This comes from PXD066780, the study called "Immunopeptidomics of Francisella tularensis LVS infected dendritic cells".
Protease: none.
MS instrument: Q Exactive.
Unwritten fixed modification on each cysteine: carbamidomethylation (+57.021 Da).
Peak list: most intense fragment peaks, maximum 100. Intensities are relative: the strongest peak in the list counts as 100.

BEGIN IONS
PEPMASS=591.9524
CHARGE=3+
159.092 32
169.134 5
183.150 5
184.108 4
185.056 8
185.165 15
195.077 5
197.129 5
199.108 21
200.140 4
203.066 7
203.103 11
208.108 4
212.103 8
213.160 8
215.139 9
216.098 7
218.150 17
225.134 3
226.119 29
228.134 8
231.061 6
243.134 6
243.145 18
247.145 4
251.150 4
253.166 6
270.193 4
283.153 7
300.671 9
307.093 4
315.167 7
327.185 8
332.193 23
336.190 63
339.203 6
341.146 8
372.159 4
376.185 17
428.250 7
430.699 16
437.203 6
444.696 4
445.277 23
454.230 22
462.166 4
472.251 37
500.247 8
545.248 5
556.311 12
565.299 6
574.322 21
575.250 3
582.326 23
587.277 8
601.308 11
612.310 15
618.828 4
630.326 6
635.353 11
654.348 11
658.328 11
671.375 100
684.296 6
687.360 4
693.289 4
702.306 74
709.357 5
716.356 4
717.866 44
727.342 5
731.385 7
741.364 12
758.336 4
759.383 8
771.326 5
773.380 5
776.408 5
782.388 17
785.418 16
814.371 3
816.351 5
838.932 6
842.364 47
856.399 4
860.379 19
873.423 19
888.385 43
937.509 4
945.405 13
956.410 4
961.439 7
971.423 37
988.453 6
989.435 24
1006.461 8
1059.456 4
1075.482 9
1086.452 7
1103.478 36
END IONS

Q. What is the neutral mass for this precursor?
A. 1772.835 Da. Working: subtract the proton mass 1.00728 from the m/z, then multiply by 3.

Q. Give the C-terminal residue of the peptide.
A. A, alanine.

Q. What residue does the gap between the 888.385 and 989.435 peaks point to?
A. The residue mass of threonine (T) is 101.048, which matches the gap of 101.050.

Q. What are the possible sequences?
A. DDIRSDWTNPEINKA
Posterior probability: 0.99
Also possible: none found

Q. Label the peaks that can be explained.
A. imm(W) (159.092), internal NP-CO (184.108), y2-H2O (200.140), a2 (203.066), internal NP (212.103), internal EI-CO (215.139), internal TN (216.098), y2 (218.150), internal IN (228.134), b2 (231.061), internal EI (243.134), internal NK (243.145), internal IR (270.193), y3-NH3 (315.167), y6-H2O 2+ (327.185), y3 (332.193), y6 2+ (336.190), internal NPE (341.146), y4-NH3 (428.250), b7 2+ (444.696), y4 (445.277), internal NPEI (454.230), a4 (472.251), b4 (500.247), internal RSDW (545.248), y5-H2O (556.311), y5 (574.322), internal PEINK (582.326), b5 (587.277), y6-NH3 (654.348), y6 (671.375), b6-H2O (684.296), b6 (702.306), y7 (785.418), b7 (888.385), a8 (961.439), b8-H2O (971.423), b8 (989.435), a9 (1075.482), b9-NH3 (1086.452), b9 (1103.478)

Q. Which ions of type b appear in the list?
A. b2, b4, b5, b6, b7, b8 and b9.

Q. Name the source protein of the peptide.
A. ER membrane protein complex subunit 8 (Emc8, O70378, Mus musculus), residues 188 to 202; number of other genes with the same peptide: 1.

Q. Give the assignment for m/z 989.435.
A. m/z 989.435 is labelled b8, which refers to the first 8 residues (DDIRSDWT), charge 1+.

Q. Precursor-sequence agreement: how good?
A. The theoretical m/z is 591.9516, which gives an error of +1.4 ppm.